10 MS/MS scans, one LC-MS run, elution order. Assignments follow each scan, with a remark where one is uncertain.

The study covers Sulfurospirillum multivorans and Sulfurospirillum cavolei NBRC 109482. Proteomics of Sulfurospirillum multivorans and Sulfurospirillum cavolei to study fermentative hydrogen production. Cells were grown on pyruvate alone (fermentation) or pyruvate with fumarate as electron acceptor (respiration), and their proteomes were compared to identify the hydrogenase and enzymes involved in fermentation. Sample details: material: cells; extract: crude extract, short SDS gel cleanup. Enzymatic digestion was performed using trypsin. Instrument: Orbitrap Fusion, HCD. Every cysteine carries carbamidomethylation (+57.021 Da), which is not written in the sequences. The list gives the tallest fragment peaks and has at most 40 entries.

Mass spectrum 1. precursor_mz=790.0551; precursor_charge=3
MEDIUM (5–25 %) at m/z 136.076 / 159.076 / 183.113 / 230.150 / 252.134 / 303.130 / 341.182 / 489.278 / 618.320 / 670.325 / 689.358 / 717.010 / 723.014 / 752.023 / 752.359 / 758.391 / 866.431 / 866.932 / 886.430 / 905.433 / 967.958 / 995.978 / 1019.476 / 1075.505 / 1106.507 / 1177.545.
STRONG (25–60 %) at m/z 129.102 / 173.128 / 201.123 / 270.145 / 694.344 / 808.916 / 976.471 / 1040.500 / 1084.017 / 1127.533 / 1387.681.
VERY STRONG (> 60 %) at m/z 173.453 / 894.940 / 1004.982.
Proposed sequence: LSSAGYGDTKPLASNDTAEGREK as its M+1 isotope (prob. 99%)
Share of listed intensity explained: 91%
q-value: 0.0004
Source protein: Flagellar motor rotation protein MotB (motB, A0AA86AMQ5)
Organism: Sulfurospirillum multivorans
Matched peaks: y4 at 489.278; y5 at 618.320; y6 at 689.358; y8 at 905.433; y9 at 1019.476; y10 at 1106.507; y11 at 1177.545; y13 at 1387.681; y13²⁺ at 694.344; y14²⁺ at 758.391; y15²⁺ at 808.916; y16²⁺ at 866.431; y17²⁺ at 894.940; y18²⁺ at 976.471; y19²⁺ at 1004.982; y20²⁺ at 1040.500; y21²⁺ at 1084.017; y21³⁺ at 723.014; y22²⁺ at 1127.533; y22³⁺ at 752.023; b2 at 201.123; y1-H2O at 129.102; y17-NH3²⁺ at 886.430; y18-NH3²⁺ at 967.958; y19-H2O²⁺ at 995.978; y21-NH3²⁺ at 1075.505; b2-H2O at 183.113; b3-H2O at 270.145; b4-H2O at 341.182; a2 at 173.128; internal SA at 159.076; internal TK at 230.150; internal SSAG at 303.130; Y immonium at 136.076; y22³⁺ M+1 at 752.359; y16²⁺ M+1 at 866.932

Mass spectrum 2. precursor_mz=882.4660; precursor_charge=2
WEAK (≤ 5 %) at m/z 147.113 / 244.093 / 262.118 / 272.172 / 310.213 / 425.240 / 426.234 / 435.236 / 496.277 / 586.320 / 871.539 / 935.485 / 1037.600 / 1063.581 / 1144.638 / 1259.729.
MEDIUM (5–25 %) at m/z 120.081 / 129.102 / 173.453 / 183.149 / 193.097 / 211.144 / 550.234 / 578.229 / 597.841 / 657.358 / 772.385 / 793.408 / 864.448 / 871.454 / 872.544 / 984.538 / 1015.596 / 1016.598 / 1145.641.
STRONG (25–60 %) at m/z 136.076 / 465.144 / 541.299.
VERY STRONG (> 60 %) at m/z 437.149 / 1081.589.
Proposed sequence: ENFNLEGSPILLYPR as its M+2 isotope (prob. 55%)
Matched peaks: y2 at 272.172; y3 at 435.236; y7 at 871.539; y9 at 1015.596; y10 at 1144.638; b2 at 244.093; F immonium at 120.081; Y immonium at 136.076; y7 M+1 at 872.544; y9 M+1 at 1016.598; y10 M+1 at 1145.641

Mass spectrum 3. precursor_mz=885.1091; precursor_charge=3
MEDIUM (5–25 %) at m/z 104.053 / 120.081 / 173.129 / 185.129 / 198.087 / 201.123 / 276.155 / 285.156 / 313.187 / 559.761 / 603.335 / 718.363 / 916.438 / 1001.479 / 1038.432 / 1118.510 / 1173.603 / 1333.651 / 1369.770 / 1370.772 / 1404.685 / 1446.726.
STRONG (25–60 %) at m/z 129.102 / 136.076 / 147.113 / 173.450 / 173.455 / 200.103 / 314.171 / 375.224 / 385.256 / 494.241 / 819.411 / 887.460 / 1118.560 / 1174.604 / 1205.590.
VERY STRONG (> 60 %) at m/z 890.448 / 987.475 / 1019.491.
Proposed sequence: VTTQTNDGVAM[Oxidation]LAQSVEATDEVVEK as its M+2 isotope (prob. 90%)
Share of listed intensity explained: 62%
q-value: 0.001
Source protein: Methyl-accepting chemotaxis protein (SMUL_0810, A0AA86DXJ5)
Organism: Sulfurospirillum multivorans
Matched peaks: y1 at 147.113; y2 at 276.155; y3 at 375.224; y5 at 603.335; y6 at 718.363; y7 at 819.411; y8 at 890.448; y9 at 1019.491; y10 at 1118.560; y11 at 1205.590; y12 at 1333.651; y13 at 1404.685; b2 at 201.123; b9 at 916.438; b10 at 987.475; y1-H2O at 129.102; y9-H2O at 1001.479; a2 at 173.129; internal LA at 185.129; internal AQ at 200.103; internal LAQ at 313.187; M immonium at 104.053

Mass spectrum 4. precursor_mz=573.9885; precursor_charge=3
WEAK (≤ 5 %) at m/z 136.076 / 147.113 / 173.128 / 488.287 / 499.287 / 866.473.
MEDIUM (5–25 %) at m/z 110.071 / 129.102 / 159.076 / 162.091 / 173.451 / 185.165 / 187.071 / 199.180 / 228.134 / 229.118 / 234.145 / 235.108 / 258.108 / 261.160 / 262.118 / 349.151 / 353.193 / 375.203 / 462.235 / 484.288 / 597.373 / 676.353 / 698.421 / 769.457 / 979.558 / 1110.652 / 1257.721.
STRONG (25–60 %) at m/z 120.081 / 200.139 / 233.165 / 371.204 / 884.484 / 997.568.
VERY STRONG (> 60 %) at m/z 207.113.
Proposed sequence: SFNIFIIDATLIHSK as its M+1 isotope (prob. 99%)
Share of listed intensity explained: 91%
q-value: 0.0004
Source protein: Uncharacterized protein (SMUL_1495, A0AA86AL15)
Organism: Sulfurospirillum multivorans
Matched peaks: y1 at 147.113; y2 at 234.145; y3 at 371.204; y4 at 484.288; y5 at 597.373; y6 at 698.421; y7 at 769.457; y8 at 884.484; y9 at 997.568; y9²⁺ at 499.287; y10 at 1110.652; y11 at 1257.721; b2 at 235.108; b3 at 349.151; b4 at 462.235; y1-H2O at 129.102; y3-H2O at 353.193; y8-H2O at 866.473; y9-H2O at 979.558; a2 at 207.113; internal DA-CO at 159.076; internal DA at 187.071; internal NI-CO at 200.139; internal NI at 228.134; internal ID at 229.118; internal IF-CO at 233.165; internal IF at 261.160; internal FN at 262.118; internal FNI at 375.203; internal NIFI at 488.287; H immonium at 110.071; F immonium at 120.081

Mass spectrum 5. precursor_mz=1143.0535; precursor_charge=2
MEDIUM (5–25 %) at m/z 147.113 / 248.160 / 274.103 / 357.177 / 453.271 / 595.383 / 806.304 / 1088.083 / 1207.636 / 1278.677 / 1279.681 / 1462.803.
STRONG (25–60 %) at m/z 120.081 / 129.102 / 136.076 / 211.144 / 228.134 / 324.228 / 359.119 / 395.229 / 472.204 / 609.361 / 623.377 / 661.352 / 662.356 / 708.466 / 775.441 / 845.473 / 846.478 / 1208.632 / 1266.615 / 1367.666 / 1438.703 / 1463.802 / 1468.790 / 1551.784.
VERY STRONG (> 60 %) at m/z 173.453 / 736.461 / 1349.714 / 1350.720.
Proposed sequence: SGESEDAFIADFAVALNTGEIK as its M+1 isotope (prob. 45%)
Matched peaks: y1 at 147.113; y6 at 661.352; y8 at 845.473; b3 at 274.103; y1-H2O at 129.102; F immonium at 120.081; y6 M+1 at 662.356; y8 M+1 at 846.478

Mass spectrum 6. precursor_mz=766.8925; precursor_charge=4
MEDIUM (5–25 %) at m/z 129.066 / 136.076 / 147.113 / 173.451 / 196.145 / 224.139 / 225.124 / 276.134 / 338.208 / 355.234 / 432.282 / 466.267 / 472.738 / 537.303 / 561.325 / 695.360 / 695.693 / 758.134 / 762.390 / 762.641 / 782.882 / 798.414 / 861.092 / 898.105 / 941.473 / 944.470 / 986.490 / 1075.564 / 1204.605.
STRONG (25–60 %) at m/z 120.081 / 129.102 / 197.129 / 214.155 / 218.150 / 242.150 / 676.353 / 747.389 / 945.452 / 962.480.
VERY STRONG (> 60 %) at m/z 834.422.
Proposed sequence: QILQAFDHFQDKIFQELQSADETIAK as its M+1 isotope (prob. 99%)
Share of listed intensity explained: 81%
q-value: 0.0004
Source protein: diguanylate cyclase (SMUL_0757, A0AA86AM56)
Organism: Sulfurospirillum multivorans
Matched peaks: y1 at 147.113; y2 at 218.150; y4 at 432.282; y5 at 561.325; y6 at 676.353; y7 at 747.389; y8 at 834.422; y9 at 962.480; y10 at 1075.564; y11 at 1204.605; y22³⁺ at 861.092; y24³⁺ at 941.473; b2 at 242.150; b3 at 355.234; y1-H2O at 129.102; y9-H2O at 944.470; y9-NH3 at 945.452; y9-H2O²⁺ at 472.738; b2-H2O at 224.139; b2-NH3 at 225.124; b3-NH3 at 338.208; b4-NH3 at 466.267; b5-NH3 at 537.303; b7-H2O at 798.414; b16-NH3²⁺ at 986.490; a2 at 214.155; parent-NH3⁴⁺ at 762.390; internal FQ at 276.134; F immonium at 120.081; parent-NH3⁴⁺ M+1 at 762.641

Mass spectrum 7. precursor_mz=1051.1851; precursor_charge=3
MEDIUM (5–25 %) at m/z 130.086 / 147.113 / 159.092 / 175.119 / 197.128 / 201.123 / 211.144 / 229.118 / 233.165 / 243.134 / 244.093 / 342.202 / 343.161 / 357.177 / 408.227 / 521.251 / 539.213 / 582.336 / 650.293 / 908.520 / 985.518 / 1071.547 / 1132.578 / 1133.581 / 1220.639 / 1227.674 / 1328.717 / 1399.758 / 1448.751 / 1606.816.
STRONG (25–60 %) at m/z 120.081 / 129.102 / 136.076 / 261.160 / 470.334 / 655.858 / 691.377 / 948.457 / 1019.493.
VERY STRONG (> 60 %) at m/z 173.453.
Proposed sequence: EVIMLKDEVELASEEETALAGQLEQMSR as its M+3 isotope (prob. 90%)
Share of listed intensity explained: 23%
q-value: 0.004
Source protein: Methyl-accepting chemotaxis protein (SMUL_1351, A0AA86E2B2)
Organism: Sulfurospirillum multivorans
Matched peaks: y1 at 175.119; y4 at 521.251; y5 at 650.293; y8 at 948.457; y9 at 1019.493; y10 at 1132.578; b2 at 229.118; b3 at 342.202; a2 at 201.123; y10 M+1 at 1133.581

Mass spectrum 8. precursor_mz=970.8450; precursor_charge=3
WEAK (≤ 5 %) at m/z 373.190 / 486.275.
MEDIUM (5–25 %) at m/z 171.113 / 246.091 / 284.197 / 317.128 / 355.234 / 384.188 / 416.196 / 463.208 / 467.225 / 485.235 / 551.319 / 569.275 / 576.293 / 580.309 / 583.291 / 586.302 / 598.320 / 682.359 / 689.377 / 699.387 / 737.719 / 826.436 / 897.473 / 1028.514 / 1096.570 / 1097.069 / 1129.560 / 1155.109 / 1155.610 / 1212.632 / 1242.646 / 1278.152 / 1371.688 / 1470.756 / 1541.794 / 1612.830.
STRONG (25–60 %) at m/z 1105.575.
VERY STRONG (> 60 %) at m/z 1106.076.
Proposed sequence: GIIAMNVPTANTIAAVELTMAHLLGCAR as its M+2 isotope (prob. 50%) / GIIAMNVPTAN[Deamidated]TIAAVELTMAHLLGCAR as its M+1 isotope (prob. 45%)
Source protein: D-3-phosphoglycerate dehydrogenase (serA, A0AA86DXH8)
Organism: Sulfurospirillum multivorans
Matched peaks for the first candidate: y4 at 463.208; y5 at 576.293; y6 at 689.377; y7 at 826.436; y9 at 1028.514; y10 at 1129.560; y11 at 1242.646; y12 at 1371.688; y13 at 1470.756; y14 at 1541.794; y15 at 1612.830; y21²⁺ at 1105.575; y22²⁺ at 1155.109; b2 at 171.113; b3 at 284.197; b4 at 355.234; b5 at 486.275; b7 at 699.387; y21-H2O²⁺ at 1096.570; y21-NH3²⁺ at 1097.069; b6-NH3 at 583.291; b7-NH3 at 682.359; internal MN at 246.091; internal AMN at 317.128; internal PTAN at 384.188; internal AMNV at 416.196; internal PTANT at 485.235; internal PTANTI at 598.320; y21²⁺ M+1 at 1106.076; y22²⁺ M+1 at 1155.610

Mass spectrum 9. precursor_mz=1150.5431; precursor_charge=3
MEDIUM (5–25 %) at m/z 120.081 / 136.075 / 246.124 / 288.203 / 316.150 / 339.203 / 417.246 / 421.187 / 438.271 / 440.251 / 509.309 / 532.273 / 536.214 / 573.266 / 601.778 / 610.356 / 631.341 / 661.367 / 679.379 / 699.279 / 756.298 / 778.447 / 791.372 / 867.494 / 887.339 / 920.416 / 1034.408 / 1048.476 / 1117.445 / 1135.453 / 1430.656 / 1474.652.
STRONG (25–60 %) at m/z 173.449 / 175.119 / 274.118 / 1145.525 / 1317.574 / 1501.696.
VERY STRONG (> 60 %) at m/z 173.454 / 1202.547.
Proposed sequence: SWFDYGMFTP[Oxidation]IQVASTVALDGPQECVDEIR as its M+2 isotope (prob. 90%)
Share of listed intensity explained: 71%
Source protein: Aspartate aminotransferase (SMUL_0229, A0AA86AIW2)
Organism: Sulfurospirillum multivorans
Matched peaks: y1 at 175.119; y2 at 288.203; y3 at 417.246; y4 at 532.273; y5 at 631.341; y6 at 791.372; y7 at 920.416; y8 at 1048.476; y9 at 1145.525; y9²⁺ at 573.266; y10 at 1202.547; y10²⁺ at 601.778; y11 at 1317.574; y12 at 1430.656; y13 at 1501.696; b2 at 274.118; b3 at 421.187; b4 at 536.214; b5 at 699.279; b6 at 756.298; b7 at 887.339; b8 at 1034.408; b9 at 1135.453; b9-H2O at 1117.445; a2 at 246.124; F immonium at 120.081; Y immonium at 136.075

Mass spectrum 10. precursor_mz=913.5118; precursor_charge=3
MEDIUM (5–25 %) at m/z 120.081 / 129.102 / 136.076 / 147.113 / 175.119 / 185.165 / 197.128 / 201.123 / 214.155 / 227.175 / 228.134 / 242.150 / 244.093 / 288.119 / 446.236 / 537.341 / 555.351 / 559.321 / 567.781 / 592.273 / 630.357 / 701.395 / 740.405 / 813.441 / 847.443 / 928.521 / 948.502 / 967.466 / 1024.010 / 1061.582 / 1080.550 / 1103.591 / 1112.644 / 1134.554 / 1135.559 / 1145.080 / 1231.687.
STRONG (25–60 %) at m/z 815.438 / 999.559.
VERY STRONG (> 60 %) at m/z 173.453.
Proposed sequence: QILTVISDIADQTNLLALNAAIEAAR as its M+1 isotope (prob. 90%)
Share of listed intensity explained: 38%
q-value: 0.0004
Matched peaks: y1 at 175.119; y4 at 446.236; y5 at 559.321; y6 at 630.357; y7 at 701.395; y8 at 815.438; y9 at 928.521; y10 at 999.559; y11 at 1112.644; b2 at 242.150; b5 at 555.351; b5-H2O at 537.341; a2 at 214.155